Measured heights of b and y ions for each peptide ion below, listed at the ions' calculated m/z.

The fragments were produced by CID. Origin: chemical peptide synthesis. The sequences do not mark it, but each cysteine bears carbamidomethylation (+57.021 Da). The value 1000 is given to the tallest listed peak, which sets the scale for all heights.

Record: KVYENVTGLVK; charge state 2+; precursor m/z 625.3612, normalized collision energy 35
	228.171 [71] "b2"
	246.181 [59] "y2"
	317.663 [3] "b5++"
	359.265 [16] "y3"
	391.234 [29] "b3"
	416.287 [104] "y4"
	417.721 [2] "b7++"
	446.232 [2] "b8++"
	511.779 [24] "y9++"
	517.334 [122] "y5"
	520.277 [88] "b4"
	552.308 [30] "b10++"
	561.314 [62] "y10++"
	616.403 [336] "y6"
	730.446 [291] "y7"
	733.388 [46] "b6"
	834.436 [31] "b7"
	859.488 [276] "y8"
	891.457 [72] "b8"
	1004.541 [218] "b9"
	1022.552 [1000] "y9"
	1103.609 [229] "b10"
	1121.620 [490] "y10"

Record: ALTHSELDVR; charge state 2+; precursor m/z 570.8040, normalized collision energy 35
	175.119 [43] "y1"
	185.128 [9] "b2"
	255.637 [1] "b5++"
	274.187 [963] "y2"
	286.176 [14] "b3"
	316.174 [1] "y5++"
	320.158 [1] "b6++"
	389.214 [20] "y3"
	423.235 [54] "b4"
	428.220 [166] "y7++"
	434.214 [1] "b8++"
	478.743 [318] "y8++"
	502.298 [43] "y4"
	510.267 [42] "b5"
	535.285 [36] "y9++"
	631.341 [70] "y5"
	639.310 [45] "b6"
	718.373 [276] "y6"
	752.394 [43] "b7"
	855.432 [82] "y7"
	867.421 [1000] "b8"
	956.480 [65] "y8"
	966.489 [20] "b9"
	1069.564 [1] "y9"

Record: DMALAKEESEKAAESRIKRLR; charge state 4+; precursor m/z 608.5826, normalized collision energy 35
	175.119 [10] "y1"
	229.166 [15] "y5+++"
	247.075 [134] "b2"
	281.200 [2] "y6+++"
	288.203 [11] "y2"
	310.210 [7] "y7+++"
	318.112 [136] "b3"
	343.245 [10] "y5++"
	353.224 [5] "y8+++"
	376.904 [5] "y9+++"
	380.189 [13] "b7++"
	400.583 [36] "y10+++"
	411.532 [10] "b11+++"
	421.296 [9] "y6++"
	431.196 [47] "b4"
	435.211 [13] "b12+++"
	443.281 [101] "y11+++"
	444.304 [21] "y3"
	444.710 [21] "b8++"
	464.812 [599] "y7++"
	486.295 [42] "y12+++"
	488.226 [14] "b9++"
	502.233 [48] "b5"
	515.306 [261] "y13+++"
	529.333 [196] "y8++"
	530.915 [30] "b15+++"
	552.747 [102] "b10++"
	564.852 [115] "y9++"
	572.399 [28] "y4"
	582.949 [62] "b16+++"
	600.370 [234] "y10++"
	620.644 [18] "b17+++"
	630.328 [24] "b6"
	644.032 [435] "y16+++"
	652.314 [22] "b12++"
	663.342 [34] "b18+++"
	664.418 [109] "y11++"
	685.483 [40] "y5"
	687.832 [22] "b13++"
	705.406 [889] "y18+++"
	715.376 [58] "b19+++"
	728.939 [1000] "y12++"
	729.085 [1000] "y19+++"
	752.353 [112] "b14++"
	759.371 [176] "b7"
	772.455 [76] "y13++"
	772.765 [76] "y20+++"
	836.976 [67] "y14++"
	841.584 [9] "y6"
	888.413 [55] "b8"
	901.498 [130] "y15++"
	928.616 [6] "y7"
	930.462 [4] "b17++"
	965.545 [18] "y16++"
	975.445 [15] "b9"
	994.510 [1] "b18++"
	1001.064 [15] "y17++"
	1057.606 [5] "y18++"
	1057.659 [5] "y8"
	1104.488 [29] "b10"
	1128.696 [1] "y9"
	1158.644 [1] "y20++"
	1199.733 [1] "y10"
	1232.583 [3] "b11"
	1303.620 [1] "b12"
	1503.700 [1] "b14"

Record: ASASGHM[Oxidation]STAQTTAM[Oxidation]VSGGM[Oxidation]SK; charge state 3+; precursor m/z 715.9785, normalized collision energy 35
	219.604 [3] "y4++"
	230.114 [9] "b3"
	234.145 [48] "y2"
	256.117 [6] "b6++"
	317.146 [16] "b4"
	373.150 [9] "b8++"
	374.167 [17] "b5"
	381.180 [38] "y3"
	414.683 [94] "y8++"
	438.202 [98] "y4"
	450.202 [124] "y9++"
	459.193 [52] "b10++"
	495.223 [756] "y5"
	500.726 [113] "y10++"
	511.226 [13] "b6"
	523.222 [189] "b11++"
	551.249 [166] "y11++"
	573.746 [222] "b12++"
	582.255 [1000] "y6"
	615.279 [568] "y12++"
	624.270 [207] "b13++"
	650.797 [348] "y13++"
	658.261 [25] "b7"
	659.788 [372] "b14++"
	681.324 [511] "y7"
	733.306 [416] "b15++"
	744.837 [37] "y15++"
	745.293 [37] "b8"
	782.840 [904] "b16++"
	818.355 [107] "y16++"
	826.356 [693] "b17++"
	828.359 [596] "y8"
	846.341 [140] "b9"
	854.867 [81] "b18++"
	883.378 [95] "b19++"
	886.884 [30] "y17++"
	899.396 [525] "y9"
	915.395 [15] "y18++"
	917.378 [135] "b10"
	956.895 [399] "b20++"
	994.430 [26] "y20++"
	1000.411 [462] "b21++"
	1000.444 [462] "y10"
	1045.437 [98] "b11"
	1101.491 [130] "y11"
	1146.484 [89] "b12"
	1229.550 [29] "y12"
	1247.532 [49] "b13"
	1300.587 [12] "y13"
	1318.569 [38] "b14"
	1465.605 [9] "b15"

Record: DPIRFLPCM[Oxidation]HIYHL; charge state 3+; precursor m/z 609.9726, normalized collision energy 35
	213.087 [36] "b2"
	269.161 [193] "y2"
	273.158 [52] "y4++"
	315.174 [38] "b5++"
	326.171 [59] "b3"
	341.687 [106] "y5++"
	371.716 [215] "b6++"
	415.205 [124] "y6++"
	420.242 [115] "b7++"
	432.224 [280] "y3"
	482.272 [163] "b4"
	495.220 [256] "y7++"
	500.258 [117] "b8++"
	543.747 [550] "y8++"
	545.308 [764] "y4"
	629.341 [271] "b5"
	642.305 [423] "b10++"
	673.823 [112] "y10++"
	682.367 [466] "y5"
	698.847 [335] "b11++"
	742.425 [864] "b6"
	751.873 [187] "y11++"
	780.379 [1000] "b12++"
	808.415 [228] "y12++"
	829.403 [353] "y6"
	839.477 [87] "b7"
	848.908 [696] "b13++"
	856.942 [49] "y13++"
	989.433 [96] "y7"
	999.508 [66] "b8"
	1086.486 [208] "y8"
	1146.543 [39] "b9"
	1199.570 [2] "y9"
	1283.602 [12] "b10"
	1346.638 [1] "y10"
	1396.686 [6] "b11"
	1559.750 [2] "b12"

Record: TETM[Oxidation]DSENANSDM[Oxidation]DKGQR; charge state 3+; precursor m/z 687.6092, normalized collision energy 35
	231.098 [53] "b2"
	244.651 [13] "y4++"
	302.164 [1] "y5++"
	303.178 [1] "y2"
	332.145 [13] "b3"
	360.199 [16] "y3"
	375.682 [17] "y6++"
	433.195 [8] "y7++"
	476.711 [22] "y8++"
	479.181 [12] "b4"
	488.294 [16] "y4"
	533.733 [26] "y9++"
	569.251 [36] "y10++"
	594.208 [24] "b5"
	603.321 [3] "y5"
	626.273 [60] "y11++"
	734.310 [166] "y13++"
	750.356 [11] "y6"
	810.282 [5] "b7"
	865.383 [268] "y7"
	879.825 [1] "b16++"
	915.865 [1000] "y16++"
	924.325 [4] "b8"
	952.415 [5] "y8"
	980.386 [9] "y17++"
	995.362 [4] "b9"
	1066.458 [4] "y9"
	1109.405 [1] "b10"
	1137.495 [1] "y10"
	1196.437 [1] "b11"
	1251.538 [1] "y11"
	1311.464 [2] "b12"
	1573.526 [3] "b14"

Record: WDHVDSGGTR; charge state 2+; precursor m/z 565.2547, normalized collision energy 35
	175.119 [16] "y1"
	239.124 [3] "y5++"
	276.167 [5] "y2"
	302.114 [11] "b2"
	327.138 [2] "b5++"
	333.188 [16] "y3"
	346.172 [1] "y7++"
	370.654 [2] "b6++"
	390.210 [40] "y4"
	399.164 [3] "b7++"
	414.702 [1000] "y8++"
	427.675 [7] "b8++"
	439.172 [144] "b3"
	472.215 [90] "y9++"
	477.242 [203] "y5"
	478.199 [40] "b9++"
	538.241 [116] "b4"
	592.269 [383] "y6"
	653.268 [87] "b5"
	691.337 [269] "y7"
	740.300 [48] "b6"
	797.321 [17] "b7"
	828.396 [92] "y8"
	854.343 [6] "b8"
	943.423 [29] "y9"
	955.390 [15] "b9"

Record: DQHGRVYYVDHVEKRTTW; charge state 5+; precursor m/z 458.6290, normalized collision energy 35
	191.079 [4] "b3++"
	205.097 [310] "y1"
	231.134 [12] "y5+++"
	231.786 [21] "b6+++"
	244.093 [224] "b2"
	274.149 [11] "y6+++"
	282.150 [2] "y4++"
	286.140 [8] "b7+++"
	297.641 [63] "b5++"
	306.145 [41] "y2"
	307.171 [15] "y7+++"
	346.198 [176] "y5++"
	347.175 [76] "b6++"
	352.858 [450] "y8+++"
	373.517 [40] "b9+++"
	381.152 [78] "b3"
	391.200 [83] "y9+++"
	411.860 [102] "b10+++"
	424.223 [71] "y10+++"
	428.707 [1000] "b7++"
	478.577 [430] "y11+++"
	490.569 [77] "b12+++"
	510.238 [300] "b8++"
	528.783 [293] "y8++"
	532.932 [89] "y12+++"
	533.583 [114] "b13+++"
	559.773 [115] "b9++"
	563.294 [61] "y4"
	565.954 [91] "y13+++"
	576.281 [59] "b14+++"
	586.296 [711] "y9++"
	617.286 [252] "b10++"
	617.988 [211] "y14+++"
	628.315 [15] "b15+++"
	635.831 [71] "y10++"
	661.998 [3] "b16+++"
	682.682 [12] "y16+++"
	685.815 [70] "b11++"
	691.389 [66] "y5"
	693.343 [27] "b6"
	695.680 [60] "b17+++"
	717.362 [50] "y11++"
	725.368 [9] "y17+++"
	735.350 [3] "b12++"
	820.431 [45] "y6"
	856.406 [27] "b7"
	863.918 [1] "b14++"
	919.500 [9] "y7"
	992.493 [5] "b16++"
	1019.469 [8] "b8"
	1023.519 [1] "y16++"
	1043.017 [2] "b17++"
	1087.548 [2] "y17++"
	1118.538 [2] "b9"
	1233.565 [5] "b10"

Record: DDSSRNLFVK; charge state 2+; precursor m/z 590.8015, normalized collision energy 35
	231.061 [25] "b2"
	246.181 [97] "y2"
	281.117 [4] "b5++"
	318.093 [17] "b3"
	338.138 [33] "b6++"
	393.250 [70] "y3"
	394.680 [43] "b7++"
	405.125 [31] "b4"
	432.259 [41] "y7++"
	468.215 [156] "b8++"
	475.775 [747] "y8++"
	506.334 [60] "y4"
	517.749 [88] "b9++"
	533.288 [1000] "y9++"
	561.226 [91] "b5"
	675.269 [73] "b6"
	776.478 [51] "y6"
	788.353 [139] "b7"
	863.510 [14] "y7"
	935.422 [389] "b8"
	950.542 [31] "y8"
	1034.490 [399] "b9"
	1065.569 [3] "y9"

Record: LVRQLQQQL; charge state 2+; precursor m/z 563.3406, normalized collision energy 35
	213.160 [33] "b2"
	249.163 [1] "b4++"
	260.160 [74] "y2"
	305.705 [1] "b5++"
	369.261 [170] "b3"
	369.735 [170] "b6++"
	388.219 [112] "y3"
	433.764 [132] "b7++"
	457.264 [15] "y7++"
	497.793 [1000] "b8++"
	506.799 [38] "y8++"
	516.278 [95] "y4"
	610.404 [323] "b5"
	629.362 [21] "y5"
	738.462 [556] "b6"
	757.420 [94] "y6"
	866.521 [282] "b7"
	913.521 [122] "y7"
	994.579 [13] "b8"
	1012.590 [4] "y8"

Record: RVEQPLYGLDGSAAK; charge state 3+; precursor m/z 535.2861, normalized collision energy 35
	188.613 [2] "y4++"
	193.113 [3] "b3++"
	217.124 [3] "y5++"
	218.150 [18] "y2"
	256.177 [10] "b2"
	257.143 [40] "b4++"
	289.187 [17] "y3"
	305.669 [584] "b5++"
	331.179 [71] "y7++"
	359.690 [120] "y8++"
	362.211 [583] "b6++"
	376.219 [40] "y4"
	385.219 [30] "b3"
	433.241 [42] "y5"
	441.222 [543] "y9++"
	443.743 [993] "b7++"
	472.253 [473] "b8++"
	497.764 [15] "y10++"
	513.278 [524] "b4"
	528.795 [408] "b9++"
	546.290 [59] "y11++"
	548.267 [709] "y6"
	586.309 [27] "b10++"
	610.320 [19] "y12++"
	610.331 [19] "b5"
	614.820 [56] "b11++"
	658.336 [34] "b12++"
	661.352 [177] "y7"
	693.854 [105] "b13++"
	718.373 [1000] "y8"
	723.415 [510] "b6"
	724.375 [219] "y14++"
	729.373 [98] "b14++"
	881.436 [822] "y9"
	886.478 [88] "b7"
	943.500 [88] "b8"
	994.520 [6] "y10"
	1056.584 [1] "b9"
	1091.573 [3] "y11"

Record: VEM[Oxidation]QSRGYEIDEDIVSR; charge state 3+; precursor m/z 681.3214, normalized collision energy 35
	229.118 [78] "b2"
	262.151 [151] "y2"
	295.169 [132] "y5++"
	361.219 [274] "y3"
	374.176 [134] "b6++"
	376.154 [113] "b3"
	417.204 [79] "y7++"
	474.303 [208] "y4"
	484.219 [277] "b8++"
	504.212 [95] "b4"
	538.267 [166] "y9++"
	548.740 [502] "b9++"
	589.330 [748] "y5"
	591.244 [358] "b5"
	605.282 [653] "b10++"
	648.309 [318] "y11++"
	718.373 [605] "y6"
	726.360 [82] "y12++"
	727.317 [278] "b12++"
	747.345 [126] "b6"
	784.830 [245] "b13++"
	804.367 [134] "b7"
	833.400 [1000] "y7"
	841.372 [193] "b14++"
	890.907 [154] "b15++"
	907.423 [693] "y15++"
	934.423 [129] "b16++"
	946.484 [494] "y8"
	967.430 [127] "b8"
	971.944 [173] "y16++"
	1075.527 [176] "y9"
	1096.473 [138] "b9"
	1209.557 [72] "b10"
	1295.611 [12] "y11"

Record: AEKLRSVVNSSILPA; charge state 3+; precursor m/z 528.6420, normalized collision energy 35
	165.095 [1] "b3++"
	187.108 [183] "y2"
	201.087 [8] "b2"
	300.192 [21] "y3"
	329.182 [5] "b3"
	343.203 [6] "b6++"
	413.276 [8] "y4"
	442.266 [11] "b4"
	442.272 [11] "b8++"
	499.293 [96] "b9++"
	500.308 [45] "y5"
	586.325 [4] "b11++"
	587.340 [4] "y6"
	598.367 [6] "b5"
	628.372 [8] "y12++"
	642.867 [79] "b12++"
	685.399 [34] "b6"
	692.420 [12] "y13++"
	699.409 [1000] "b13++"
	701.383 [39] "y7"
	747.936 [38] "b14++"
	784.468 [3] "b7"
	800.451 [2] "y8"
	883.536 [2] "b8"
	899.520 [1] "y9"
	986.552 [1] "y10"
	997.579 [7] "b9"
	1084.611 [1] "b10"

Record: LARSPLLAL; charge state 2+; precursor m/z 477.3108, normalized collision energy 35
	185.128 [24] "b2"
	203.139 [118] "y2"
	214.634 [1] "b4++"
	263.161 [2] "b5++"
	316.223 [23] "y3"
	319.703 [11] "b6++"
	341.230 [25] "b3"
	376.245 [117] "b7++"
	411.763 [1000] "b8++"
	420.769 [42] "y8++"
	428.262 [10] "b4"
	429.307 [3] "y4"
	525.314 [6] "b5"
	526.360 [8] "y5"
	613.392 [6] "y6"
	638.398 [85] "b6"
	751.482 [296] "b7"
	769.493 [8] "y7"
	822.520 [99] "b8"
	840.530 [8] "y8"